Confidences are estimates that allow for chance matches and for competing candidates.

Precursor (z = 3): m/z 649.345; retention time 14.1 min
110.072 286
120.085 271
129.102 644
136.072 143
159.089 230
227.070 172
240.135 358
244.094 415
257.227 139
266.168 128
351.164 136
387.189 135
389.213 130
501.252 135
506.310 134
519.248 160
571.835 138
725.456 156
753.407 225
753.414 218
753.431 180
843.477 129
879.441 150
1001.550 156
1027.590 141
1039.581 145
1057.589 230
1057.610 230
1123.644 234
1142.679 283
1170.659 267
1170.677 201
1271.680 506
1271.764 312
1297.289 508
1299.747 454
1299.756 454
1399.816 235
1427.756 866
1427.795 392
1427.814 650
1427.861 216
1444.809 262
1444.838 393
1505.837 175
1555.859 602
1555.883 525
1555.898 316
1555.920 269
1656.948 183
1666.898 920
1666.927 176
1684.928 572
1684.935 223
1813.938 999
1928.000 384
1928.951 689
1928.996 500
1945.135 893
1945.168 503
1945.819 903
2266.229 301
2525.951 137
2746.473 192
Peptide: RASWRIISSIEQKEEN (0.90)
PTMs: none | Chemical formula: C83H136N26O28 | Calculated monoisotopic mass: 1945.0017 Da | Source protein: 14-3-3 protein epsilon (YWHAE, P62258) | Residues: 57-72 | Measured neutral mass: 1945.013 Da | Residues the ladder does not order: R1-W4, R5-S9, E11-Q12
Assignments:
y4	519.248
b4	501.252
b9	1057.589
b10	1170.677
b12	1427.756
b13	1555.859
b14	1684.928
b15	1813.938
y2-H2O	244.094
b6-NH3	753.414
b9-H2O	1039.581
b14-H2O	1666.898
a10	1142.679
int(KEE)	387.189
imm W	159.089

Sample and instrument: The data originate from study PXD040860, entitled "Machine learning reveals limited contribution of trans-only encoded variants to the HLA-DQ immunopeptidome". The material is from Homo sapiens. Sample conditions: run type: fraction series; strain: IHW09090; material: HLA-homozygous B lymphoblastoid cells; medium: RPMI with 15% fetal bovine serum and sodium pyruvate; extract: HLA-DQ-bound peptides (SPVL3 antibody affinity eluate); fraction: RP-HPLC fraction 22. Enzyme field: none; sample not digested. Data were collected on TripleTOF 5600.